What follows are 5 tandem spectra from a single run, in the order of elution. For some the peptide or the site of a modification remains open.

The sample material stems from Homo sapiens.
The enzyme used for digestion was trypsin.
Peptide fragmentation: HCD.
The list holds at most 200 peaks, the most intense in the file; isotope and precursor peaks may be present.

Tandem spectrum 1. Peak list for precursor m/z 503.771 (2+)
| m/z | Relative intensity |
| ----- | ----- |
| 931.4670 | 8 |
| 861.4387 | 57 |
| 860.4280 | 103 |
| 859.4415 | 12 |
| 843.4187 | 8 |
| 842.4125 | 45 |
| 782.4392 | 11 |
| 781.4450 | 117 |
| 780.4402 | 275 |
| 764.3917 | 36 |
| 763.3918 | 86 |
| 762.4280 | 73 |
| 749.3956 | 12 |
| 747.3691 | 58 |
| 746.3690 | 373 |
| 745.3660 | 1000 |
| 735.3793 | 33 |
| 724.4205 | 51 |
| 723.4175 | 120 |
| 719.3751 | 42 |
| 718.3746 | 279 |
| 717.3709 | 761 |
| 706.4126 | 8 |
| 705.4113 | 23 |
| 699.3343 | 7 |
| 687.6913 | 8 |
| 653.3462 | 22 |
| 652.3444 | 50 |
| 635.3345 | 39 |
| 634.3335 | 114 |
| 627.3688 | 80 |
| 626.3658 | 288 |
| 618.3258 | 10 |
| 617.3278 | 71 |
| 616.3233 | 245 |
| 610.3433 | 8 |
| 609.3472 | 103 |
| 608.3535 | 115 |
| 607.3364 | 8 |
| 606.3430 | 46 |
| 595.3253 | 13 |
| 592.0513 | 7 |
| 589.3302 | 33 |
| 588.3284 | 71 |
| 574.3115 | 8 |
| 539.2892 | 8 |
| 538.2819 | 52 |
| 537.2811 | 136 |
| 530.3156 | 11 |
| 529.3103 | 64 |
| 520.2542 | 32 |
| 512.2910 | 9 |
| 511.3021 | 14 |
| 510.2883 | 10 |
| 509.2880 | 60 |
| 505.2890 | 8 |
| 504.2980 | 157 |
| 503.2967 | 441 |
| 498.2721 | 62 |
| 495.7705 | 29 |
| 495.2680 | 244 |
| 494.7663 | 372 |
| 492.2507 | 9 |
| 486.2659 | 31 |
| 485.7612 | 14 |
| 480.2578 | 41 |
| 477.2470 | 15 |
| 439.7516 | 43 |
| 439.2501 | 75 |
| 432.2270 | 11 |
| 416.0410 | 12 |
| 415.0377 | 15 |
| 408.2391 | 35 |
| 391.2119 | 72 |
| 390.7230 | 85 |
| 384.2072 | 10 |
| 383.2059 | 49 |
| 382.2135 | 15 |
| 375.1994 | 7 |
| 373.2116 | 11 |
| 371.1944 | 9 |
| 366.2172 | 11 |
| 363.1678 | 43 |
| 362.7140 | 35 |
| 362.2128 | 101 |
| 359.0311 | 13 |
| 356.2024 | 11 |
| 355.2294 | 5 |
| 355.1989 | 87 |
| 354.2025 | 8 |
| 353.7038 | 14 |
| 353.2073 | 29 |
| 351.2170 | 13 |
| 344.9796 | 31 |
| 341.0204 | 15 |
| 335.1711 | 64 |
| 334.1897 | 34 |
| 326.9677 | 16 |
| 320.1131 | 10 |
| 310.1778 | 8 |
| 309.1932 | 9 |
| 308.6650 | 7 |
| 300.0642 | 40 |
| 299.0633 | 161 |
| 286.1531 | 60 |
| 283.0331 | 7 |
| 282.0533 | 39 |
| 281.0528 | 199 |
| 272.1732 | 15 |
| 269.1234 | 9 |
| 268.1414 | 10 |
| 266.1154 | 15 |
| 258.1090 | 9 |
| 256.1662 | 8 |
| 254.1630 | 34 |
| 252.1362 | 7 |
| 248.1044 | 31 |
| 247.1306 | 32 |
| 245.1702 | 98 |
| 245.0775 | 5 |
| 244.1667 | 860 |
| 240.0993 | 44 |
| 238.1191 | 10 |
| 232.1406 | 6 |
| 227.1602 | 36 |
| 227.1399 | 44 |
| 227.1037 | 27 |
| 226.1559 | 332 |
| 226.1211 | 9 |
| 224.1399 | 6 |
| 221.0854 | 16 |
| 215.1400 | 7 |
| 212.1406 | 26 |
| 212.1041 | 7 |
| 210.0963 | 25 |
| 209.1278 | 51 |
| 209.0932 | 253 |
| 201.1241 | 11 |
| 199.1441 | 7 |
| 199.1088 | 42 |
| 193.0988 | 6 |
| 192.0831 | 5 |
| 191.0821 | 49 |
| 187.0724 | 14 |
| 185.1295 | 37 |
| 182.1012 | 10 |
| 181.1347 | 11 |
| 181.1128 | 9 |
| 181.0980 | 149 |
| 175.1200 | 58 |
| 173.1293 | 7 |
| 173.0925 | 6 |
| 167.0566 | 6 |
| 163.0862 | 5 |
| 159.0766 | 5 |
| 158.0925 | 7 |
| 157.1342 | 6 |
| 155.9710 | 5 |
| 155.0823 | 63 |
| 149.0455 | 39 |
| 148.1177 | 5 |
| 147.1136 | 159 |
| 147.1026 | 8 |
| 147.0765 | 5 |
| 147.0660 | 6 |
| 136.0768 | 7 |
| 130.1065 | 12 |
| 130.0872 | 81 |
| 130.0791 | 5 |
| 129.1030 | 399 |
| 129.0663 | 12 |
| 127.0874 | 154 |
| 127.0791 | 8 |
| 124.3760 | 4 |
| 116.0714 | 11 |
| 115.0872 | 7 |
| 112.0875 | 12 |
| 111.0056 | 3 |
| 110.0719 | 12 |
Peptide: EPGPPREPK, 0.99
Intensity explained: 64%; Source protein: Growth/differentiation factor 5 (GDF5, P43026); Protein's organism: Homo sapiens; Precursor neutral mass: 1005.527 Da; Order not fixed by the main ion series: none
Matched peaks:
745.3660,b7-H2O
244.1667,y2
129.1030,y1-H2O
746.3690,b7-H2O isotope
494.7663,precursor-H2O++
226.1559,y2-H2O
626.3658,y5
780.4402,y7
209.0932,b2-H2O
616.3233,b6-H2O
495.2680,precursor-H2O++ isotope
147.1136,y1
127.0874,int PG-CO
723.4175,y6
781.4450,y7 isotope
608.3535,y5-H2O
634.3335,b6
860.4280,b8
362.2128,y6++
245.1702,y2 isotope
355.1989,y3-H2O
390.7230,y7++
130.0872,y1-NH3
627.3688,y5 isotope
439.2501,y8++
762.4280,y7-H2O
617.3278,b6-H2O isotope
529.3103,y4
155.0823,int PG
286.1531,int RE
747.3691,b7-H2O 2nd isotope
861.4387,b8 isotope
724.4205,y6 isotope
383.2059,int PRE
606.3430,a6
842.4125,b8-H2O
227.1399,y2-NH3
439.7516,y8++ isotope
363.1678,b4-H2O
199.1088,a2
480.2578,int PPRE
635.3345,b6 isotope
227.1602,y2-H2O isotope
408.2391,int GPPR
362.7140,y6++ isotope
254.1630,int PR
353.2073,y6-H2O++
495.7705,precursor-H2O++ 2nd isotope
227.1037,b2
210.0963,b2-H2O isotope
705.4113,y6-H2O
266.1154,b3-H2O
382.2135,y7-NH3++
511.3021,y4-H2O
351.2170,int PPR
130.1065,y1-H2O isotope
112.0875,R-NH3 immonium
356.2024,y3-H2O isotope
530.3156,y4 isotope
373.2116,y3
618.3258,b6-H2O 2nd isotope
268.1414,int RE-H2O
384.2072,int PRE isotope
505.2890,int PGPPR
843.4187,b8-H2O isotope
706.4126,y6-H2O isotope
252.1362,int PGP
308.6650,b6-H2O++
148.1177,y1 isotope

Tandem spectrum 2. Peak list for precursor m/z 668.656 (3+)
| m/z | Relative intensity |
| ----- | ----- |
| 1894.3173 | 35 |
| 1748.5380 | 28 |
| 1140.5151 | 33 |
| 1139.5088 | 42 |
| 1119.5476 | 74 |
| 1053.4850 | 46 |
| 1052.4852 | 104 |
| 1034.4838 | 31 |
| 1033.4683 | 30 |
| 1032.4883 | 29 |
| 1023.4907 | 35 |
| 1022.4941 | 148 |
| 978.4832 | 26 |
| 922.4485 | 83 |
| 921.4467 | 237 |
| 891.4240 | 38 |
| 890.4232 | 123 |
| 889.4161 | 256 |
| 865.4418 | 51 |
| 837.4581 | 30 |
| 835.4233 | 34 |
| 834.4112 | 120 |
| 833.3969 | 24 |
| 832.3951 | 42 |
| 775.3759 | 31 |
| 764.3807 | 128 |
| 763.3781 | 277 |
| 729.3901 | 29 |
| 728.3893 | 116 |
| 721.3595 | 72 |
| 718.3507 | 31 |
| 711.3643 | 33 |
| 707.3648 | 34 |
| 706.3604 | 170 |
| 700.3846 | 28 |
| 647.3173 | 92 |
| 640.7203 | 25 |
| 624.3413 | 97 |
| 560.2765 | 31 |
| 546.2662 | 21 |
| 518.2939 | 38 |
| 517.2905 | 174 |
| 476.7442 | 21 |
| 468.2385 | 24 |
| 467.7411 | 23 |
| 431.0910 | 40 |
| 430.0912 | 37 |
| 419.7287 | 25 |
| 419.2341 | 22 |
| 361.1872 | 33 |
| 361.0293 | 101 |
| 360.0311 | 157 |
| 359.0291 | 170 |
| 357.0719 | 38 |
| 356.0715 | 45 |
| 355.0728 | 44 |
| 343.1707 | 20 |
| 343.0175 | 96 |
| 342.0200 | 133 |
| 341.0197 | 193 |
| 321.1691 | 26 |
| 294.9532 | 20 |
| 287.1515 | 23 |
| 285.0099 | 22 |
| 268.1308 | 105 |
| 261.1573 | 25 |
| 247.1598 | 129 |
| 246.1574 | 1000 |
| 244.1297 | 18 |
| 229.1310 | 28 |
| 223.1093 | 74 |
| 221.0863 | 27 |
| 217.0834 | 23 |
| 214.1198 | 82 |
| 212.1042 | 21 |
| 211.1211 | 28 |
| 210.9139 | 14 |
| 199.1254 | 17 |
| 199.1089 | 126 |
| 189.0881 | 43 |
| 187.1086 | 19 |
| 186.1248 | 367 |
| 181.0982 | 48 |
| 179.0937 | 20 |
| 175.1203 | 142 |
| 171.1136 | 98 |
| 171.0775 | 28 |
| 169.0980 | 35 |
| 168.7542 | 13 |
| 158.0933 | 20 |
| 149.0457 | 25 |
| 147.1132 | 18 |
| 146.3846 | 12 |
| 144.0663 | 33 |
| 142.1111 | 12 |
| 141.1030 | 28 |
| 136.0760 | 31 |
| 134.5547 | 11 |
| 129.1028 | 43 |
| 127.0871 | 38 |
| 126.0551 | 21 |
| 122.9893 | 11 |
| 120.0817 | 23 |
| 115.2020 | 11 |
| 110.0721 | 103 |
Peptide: NVFRPGGHSYGGGATNAN(+0.98)AR, 0.98
Intensity explained: 47%; Source protein: Growth/differentiation factor 5 (GDF5, P43026); Protein's organism: Homo sapiens; Precursor neutral mass: 2002.946 Da; Order not fixed by the main ion series: N1-V2, P5-G7, N16-A17
Matched peaks:
246.1574,y2
186.1248,a2
889.4161,y10
517.2905,b4
175.1203,y1
247.1598,y2 isotope
890.4232,y10 isotope
728.3893,b7
1052.4852,y11
110.0721,H immonium
647.3173,y6
214.1198,b2
865.4418,b8
181.0982,y3++
1053.4850,y11 isotope
832.3951,y9
1139.5088,y12
518.2939,b4 isotope
891.4240,y10 2nd isotope
1140.5151,y12 isotope
361.1872,b3
711.3643,b7-NH3
1034.4838,y11-H2O
775.3759,y8
718.3507,y7
136.0760,Y immonium
837.4581,a8
729.3901,b7 isotope
229.1310,y2-NH3
833.3969,y9 isotope
468.2385,b9-H2O++ isotope
467.7411,b9-H2O++
120.0817,F immonium
476.7442,b9++
212.1042,int PGG
546.2662,y5
158.0933,y1-NH3

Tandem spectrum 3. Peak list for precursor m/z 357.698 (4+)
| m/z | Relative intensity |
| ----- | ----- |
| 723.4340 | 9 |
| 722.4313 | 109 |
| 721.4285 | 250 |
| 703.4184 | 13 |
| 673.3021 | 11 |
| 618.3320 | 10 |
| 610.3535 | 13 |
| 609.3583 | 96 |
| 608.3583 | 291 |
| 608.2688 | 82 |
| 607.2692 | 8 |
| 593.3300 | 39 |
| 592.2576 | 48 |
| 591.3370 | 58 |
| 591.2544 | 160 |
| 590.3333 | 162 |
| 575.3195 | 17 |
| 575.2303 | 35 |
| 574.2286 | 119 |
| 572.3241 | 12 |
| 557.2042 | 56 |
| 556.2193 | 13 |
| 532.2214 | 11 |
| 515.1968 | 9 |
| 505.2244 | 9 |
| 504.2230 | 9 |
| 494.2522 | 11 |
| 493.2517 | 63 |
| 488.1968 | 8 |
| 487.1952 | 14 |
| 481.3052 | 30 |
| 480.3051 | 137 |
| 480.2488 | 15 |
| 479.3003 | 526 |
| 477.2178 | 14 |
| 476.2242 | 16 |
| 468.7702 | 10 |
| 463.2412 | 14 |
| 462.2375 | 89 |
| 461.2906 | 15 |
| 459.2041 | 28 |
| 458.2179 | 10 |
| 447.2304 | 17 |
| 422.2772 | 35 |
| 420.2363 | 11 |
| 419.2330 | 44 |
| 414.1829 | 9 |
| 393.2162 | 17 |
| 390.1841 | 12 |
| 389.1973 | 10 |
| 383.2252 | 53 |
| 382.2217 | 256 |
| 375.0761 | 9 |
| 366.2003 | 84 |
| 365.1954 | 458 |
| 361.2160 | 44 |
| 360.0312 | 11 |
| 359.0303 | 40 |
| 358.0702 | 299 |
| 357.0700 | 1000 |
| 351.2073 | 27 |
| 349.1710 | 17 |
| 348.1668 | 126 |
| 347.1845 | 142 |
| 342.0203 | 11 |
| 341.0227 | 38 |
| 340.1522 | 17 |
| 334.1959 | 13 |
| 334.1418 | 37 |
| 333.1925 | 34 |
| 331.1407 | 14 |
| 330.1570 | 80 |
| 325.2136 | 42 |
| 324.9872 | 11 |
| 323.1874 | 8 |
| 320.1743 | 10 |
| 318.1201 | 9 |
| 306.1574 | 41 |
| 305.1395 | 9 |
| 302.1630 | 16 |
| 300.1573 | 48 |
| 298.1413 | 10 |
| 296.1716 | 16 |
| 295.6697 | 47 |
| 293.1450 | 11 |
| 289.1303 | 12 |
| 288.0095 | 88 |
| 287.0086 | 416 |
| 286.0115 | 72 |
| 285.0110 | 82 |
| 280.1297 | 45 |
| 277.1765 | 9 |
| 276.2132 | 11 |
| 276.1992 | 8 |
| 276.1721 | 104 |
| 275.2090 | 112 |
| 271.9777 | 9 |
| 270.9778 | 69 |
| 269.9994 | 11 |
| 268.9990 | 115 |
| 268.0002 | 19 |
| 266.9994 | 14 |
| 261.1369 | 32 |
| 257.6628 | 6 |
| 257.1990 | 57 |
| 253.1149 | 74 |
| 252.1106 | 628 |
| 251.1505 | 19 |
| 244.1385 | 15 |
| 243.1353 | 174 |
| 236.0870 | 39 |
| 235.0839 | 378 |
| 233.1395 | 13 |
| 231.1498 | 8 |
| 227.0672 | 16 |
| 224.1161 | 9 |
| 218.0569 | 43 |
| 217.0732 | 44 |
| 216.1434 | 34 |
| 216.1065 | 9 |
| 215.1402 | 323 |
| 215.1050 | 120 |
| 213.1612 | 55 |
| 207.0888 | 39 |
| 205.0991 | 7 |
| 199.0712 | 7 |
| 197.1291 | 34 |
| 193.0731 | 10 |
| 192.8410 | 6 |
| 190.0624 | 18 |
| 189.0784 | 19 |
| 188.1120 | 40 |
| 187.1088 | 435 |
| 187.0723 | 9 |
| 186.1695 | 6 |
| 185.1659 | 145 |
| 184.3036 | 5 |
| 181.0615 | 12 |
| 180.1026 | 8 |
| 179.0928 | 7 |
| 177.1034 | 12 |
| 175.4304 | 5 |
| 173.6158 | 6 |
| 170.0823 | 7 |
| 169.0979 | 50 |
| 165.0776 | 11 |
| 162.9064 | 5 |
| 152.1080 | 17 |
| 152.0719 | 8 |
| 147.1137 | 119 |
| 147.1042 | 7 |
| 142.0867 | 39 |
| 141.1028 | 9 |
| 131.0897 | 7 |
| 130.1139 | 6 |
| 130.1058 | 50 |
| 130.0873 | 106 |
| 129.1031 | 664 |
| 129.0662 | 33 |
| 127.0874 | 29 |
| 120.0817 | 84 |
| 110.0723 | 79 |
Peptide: NHLQDVLEGFKK, 0.99
Intensity explained: 59%; Source protein: Keratin, type II cuticular Hb4 (KRT84, Q9NSB2); Protein's organism: Homo sapiens; Precursor neutral mass: 1426.763 Da; Order not fixed by the main ion series: N1-H2, D5-V6, L7-E8
Matched peaks:
129.1031,y1-H2O
252.1106,b2
479.3003,y4
365.1954,b3
187.1088,int DV-CO
235.0839,b2-NH3
215.1402,int LE-CO
721.4285,y6
243.1353,int LE
590.3333,y5-H2O
591.2544,b5-NH3
185.1659,int VL-CO
347.1845,b3-H2O
480.3051,y4 isotope
348.1668,b3-NH3
215.1050,int DV
147.1137,y1
275.2090,y2
722.4313,y6 isotope
130.0873,y1-NH3
276.1721,int FK
462.2375,int EGFK
366.2003,b3 isotope
120.0817,F immonium
110.0723,H immonium
253.1149,b2 isotope
493.2517,b4
591.3370,y5-H2O isotope
257.1990,y2-H2O
213.1612,int VL
130.1058,y1-H2O isotope
300.1573,int LEG
592.2576,b5-NH3 isotope
295.6697,y5-H2O++
361.2160,y6++
188.1120,int DV-CO isotope
236.0870,b2-NH3 isotope
334.1418,int EGF
422.2772,y3
333.1925,int GFK
216.1434,int LE-CO isotope
481.3052,y4 2nd isotope
251.1505,int HL
349.1710,b3-NH3 isotope
476.2242,b4-NH3
296.1716,y5-H2O++ isotope
461.2906,y4-H2O
244.1385,int LE isotope
463.2412,int EGFK isotope
703.4184,y6-H2O
334.1959,int GFK isotope
177.1034,int GF-CO
494.2522,b4 isotope
276.2132,y2 isotope
224.1161,a2
187.0723,int EG
277.1765,int FK isotope
216.1065,int DV isotope
723.4340,y6 2nd isotope
205.0991,int GF
131.0897,y1-NH3 isotope
186.1695,int VL-CO isotope

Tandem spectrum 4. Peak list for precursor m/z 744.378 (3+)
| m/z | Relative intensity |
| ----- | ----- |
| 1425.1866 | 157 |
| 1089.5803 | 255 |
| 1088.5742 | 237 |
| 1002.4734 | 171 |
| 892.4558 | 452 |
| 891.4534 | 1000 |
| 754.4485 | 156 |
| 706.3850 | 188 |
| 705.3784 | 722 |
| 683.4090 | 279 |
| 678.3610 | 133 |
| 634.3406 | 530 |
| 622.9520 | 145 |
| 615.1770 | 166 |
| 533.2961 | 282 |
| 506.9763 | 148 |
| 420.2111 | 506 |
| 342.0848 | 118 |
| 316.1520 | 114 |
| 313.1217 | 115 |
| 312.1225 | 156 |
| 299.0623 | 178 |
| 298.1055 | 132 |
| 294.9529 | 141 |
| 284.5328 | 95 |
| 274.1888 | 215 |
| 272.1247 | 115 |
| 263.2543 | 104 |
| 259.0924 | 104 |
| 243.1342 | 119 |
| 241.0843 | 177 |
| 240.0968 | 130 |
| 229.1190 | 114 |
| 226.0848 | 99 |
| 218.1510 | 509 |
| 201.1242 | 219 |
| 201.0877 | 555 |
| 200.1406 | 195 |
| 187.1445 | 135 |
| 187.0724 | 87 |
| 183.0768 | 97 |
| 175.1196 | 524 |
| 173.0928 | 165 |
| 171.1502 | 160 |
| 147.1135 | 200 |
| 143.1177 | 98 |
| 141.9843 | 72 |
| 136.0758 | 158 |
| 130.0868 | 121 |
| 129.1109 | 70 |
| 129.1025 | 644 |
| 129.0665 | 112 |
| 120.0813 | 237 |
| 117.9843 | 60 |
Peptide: AKLEAAVAEAEQQGEATLSDAK as its M+1 isotope, 0.40; else AKLEAAVAEAEQ(+0.98)QGEATLSDAK, 0.35; else AKLEAAVAEAEQQ(+0.98)GEATLSDAK, 0.10
Source protein: Keratin, type II cuticular Hb4 (KRT84, Q9NSB2); Protein's organism: Homo sapiens; Precursor neutral mass: 2230.112 Da (M+1 peak)
Matched peaks, assuming the first:
891.4534,y9
705.3784,y7
129.1025,y1-H2O
201.0877,int EA
634.3406,y6
218.1510,y2
420.2111,y4
892.4558,y9 isotope
533.2961,y5
683.4090,b7
201.1242,y2-NH3
147.1135,y1
200.1406,b2
706.3850,y7 isotope
1002.4734,y10-NH3
173.0928,int AT
754.4485,b8
130.0868,y1-NH3
243.1342,int LE
272.1247,int EAA
316.1520,y3-NH3
183.0768,int EA-H2O
187.0724,int GE

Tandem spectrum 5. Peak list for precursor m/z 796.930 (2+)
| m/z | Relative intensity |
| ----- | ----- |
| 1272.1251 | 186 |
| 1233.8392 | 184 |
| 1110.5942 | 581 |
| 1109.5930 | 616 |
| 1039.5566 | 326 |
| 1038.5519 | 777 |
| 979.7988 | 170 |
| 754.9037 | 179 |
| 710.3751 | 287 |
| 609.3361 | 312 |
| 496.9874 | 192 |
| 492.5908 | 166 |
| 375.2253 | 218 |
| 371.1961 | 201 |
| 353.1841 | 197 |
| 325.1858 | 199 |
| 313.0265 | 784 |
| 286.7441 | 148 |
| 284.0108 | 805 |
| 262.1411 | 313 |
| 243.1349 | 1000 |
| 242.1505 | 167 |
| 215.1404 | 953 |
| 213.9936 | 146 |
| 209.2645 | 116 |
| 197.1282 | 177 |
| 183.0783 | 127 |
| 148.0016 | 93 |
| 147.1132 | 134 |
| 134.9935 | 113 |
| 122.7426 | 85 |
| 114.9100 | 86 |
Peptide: LEAGLANTITSFIDK, 0.99
Intensity explained: 57%; Source protein: Growth/differentiation factor 5 (GDF5, P43026); Protein's organism: Homo sapiens; Precursor neutral mass: 1591.845 Da; Order not fixed by the main ion series: L1-E2, A3-G4, N7-I9, T10-F12
Matched peaks:
243.1349,b2
215.1404,a2
1038.5519,y9
1109.5930,y10
1110.5942,y10 isotope
1039.5566,y9 isotope
262.1411,y2
710.3751,y6
375.2253,y3
371.1961,b4
353.1841,b4-H2O
242.1505,int AGL
147.1132,y1